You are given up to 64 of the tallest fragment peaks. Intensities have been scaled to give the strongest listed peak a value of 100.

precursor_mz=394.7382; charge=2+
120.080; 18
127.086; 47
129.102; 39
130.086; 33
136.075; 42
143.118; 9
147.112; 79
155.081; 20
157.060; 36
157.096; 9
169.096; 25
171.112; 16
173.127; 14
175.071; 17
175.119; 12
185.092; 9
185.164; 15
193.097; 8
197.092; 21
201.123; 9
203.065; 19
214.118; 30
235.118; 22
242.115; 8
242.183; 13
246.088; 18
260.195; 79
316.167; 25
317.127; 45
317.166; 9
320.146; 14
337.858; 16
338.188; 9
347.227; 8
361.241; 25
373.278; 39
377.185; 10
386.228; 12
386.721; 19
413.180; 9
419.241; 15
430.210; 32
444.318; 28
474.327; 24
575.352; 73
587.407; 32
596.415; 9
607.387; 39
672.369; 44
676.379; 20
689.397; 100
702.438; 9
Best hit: VNMALLK (99%)
Molecular formula: C35H65N9O9S; Mass error: -0.9 ppm; Intensity explained: 54%; Bonds covered: 6 of 6; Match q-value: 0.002; From protein: Cytoplasmic FMR1-interacting protein homolog (gex-2, O44518); Location: 774-780; Protein's organism: Caenorhabditis elegans; Order not fixed by the main ion series: none
Labelled peaks: {"129.10": "y1-18", "130.09": "y1-17", "147.11": "y1", "197.09": "b2-17", "214.12": "b2", "242.18": "y2-18", "246.09": "NM internal", "260.20": "y2", "316.17": "MAL internal", "317.13": "NMA internal", "317.17": "a3", "373.28": "y3", "386.23": "precursor-17^2+", "430.21": "NMAL internal", "444.32": "y4", "575.35": "y5", "672.37": "y6-17", "689.40": "y6"}

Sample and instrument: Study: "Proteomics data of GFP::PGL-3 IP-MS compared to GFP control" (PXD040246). The sample originates from Caenorhabditis elegans. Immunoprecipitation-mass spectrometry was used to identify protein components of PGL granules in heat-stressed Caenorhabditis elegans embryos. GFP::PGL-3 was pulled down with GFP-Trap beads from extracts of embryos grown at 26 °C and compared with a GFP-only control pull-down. Digestion: trypsin. The spectra come from Orbitrap Exploris 480, and fragmentation was by HCD.